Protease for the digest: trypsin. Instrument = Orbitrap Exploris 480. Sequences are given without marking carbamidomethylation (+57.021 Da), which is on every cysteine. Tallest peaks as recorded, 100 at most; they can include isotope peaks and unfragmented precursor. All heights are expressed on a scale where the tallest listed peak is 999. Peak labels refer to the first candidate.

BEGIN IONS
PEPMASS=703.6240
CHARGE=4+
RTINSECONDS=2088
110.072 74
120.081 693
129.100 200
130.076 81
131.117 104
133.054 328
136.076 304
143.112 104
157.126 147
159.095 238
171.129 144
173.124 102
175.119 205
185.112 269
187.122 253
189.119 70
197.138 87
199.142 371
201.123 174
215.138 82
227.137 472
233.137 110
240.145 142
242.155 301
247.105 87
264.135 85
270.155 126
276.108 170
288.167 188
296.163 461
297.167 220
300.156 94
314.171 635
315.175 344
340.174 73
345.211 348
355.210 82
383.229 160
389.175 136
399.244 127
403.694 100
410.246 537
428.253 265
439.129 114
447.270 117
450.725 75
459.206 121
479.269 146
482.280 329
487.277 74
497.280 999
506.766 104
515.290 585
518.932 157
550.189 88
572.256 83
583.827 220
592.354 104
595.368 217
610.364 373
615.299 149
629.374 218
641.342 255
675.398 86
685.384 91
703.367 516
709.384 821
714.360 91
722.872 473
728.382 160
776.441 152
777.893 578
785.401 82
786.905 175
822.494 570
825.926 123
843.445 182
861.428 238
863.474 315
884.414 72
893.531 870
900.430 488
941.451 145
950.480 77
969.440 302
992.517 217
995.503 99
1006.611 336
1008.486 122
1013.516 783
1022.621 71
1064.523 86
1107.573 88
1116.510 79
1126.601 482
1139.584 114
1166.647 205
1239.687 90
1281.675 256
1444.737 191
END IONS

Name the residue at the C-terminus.
R = arginine.

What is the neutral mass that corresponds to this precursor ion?
2810.467 Da [(m/z − 1.00728) × 4].

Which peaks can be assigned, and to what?
ion	m/z
y(1) +R	175.119
y(4) +HGL	482.280
y(5) +L	595.368
y(6)^2 +N	355.210
y(7) +L	822.494
y(8) +A	893.531
y(8)^2	447.270
y(9) +L	1006.611
y(10) +C	1166.647
y(10)^2	583.827
y(11) +D	1281.675
y(11)^2	641.342
y(12) +Y	1444.737
y(12)^2	722.872
y(13)^2 +Q	786.905
y(14)^2 +L	843.445
b(3) +IAD	300.156
b(7)	785.401
b(8) +D	900.430
b(9) +L	1013.516
b(10) +L	1126.601
b(11) +L	1239.687
b(17)^2	995.503
y(12)-NH3^2	714.360
y(13)-H2O^2	777.893
internal YDC	439.129
immonium H	110.072
immonium Y	136.076

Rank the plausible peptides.
IADVKEEDLLLQYDCLALNLHGLR - near certain, 99%

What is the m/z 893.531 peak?
The ion y(8) gives the peak at m/z 893.531; it corresponds to the last 8 residues (ALNLHGLR), charge 1+.

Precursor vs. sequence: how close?
The error is +1.1 ppm relative to the theoretical m/z of 703.6232.

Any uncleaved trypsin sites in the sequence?
The missed-cleavage count is 1, with no cut after K5.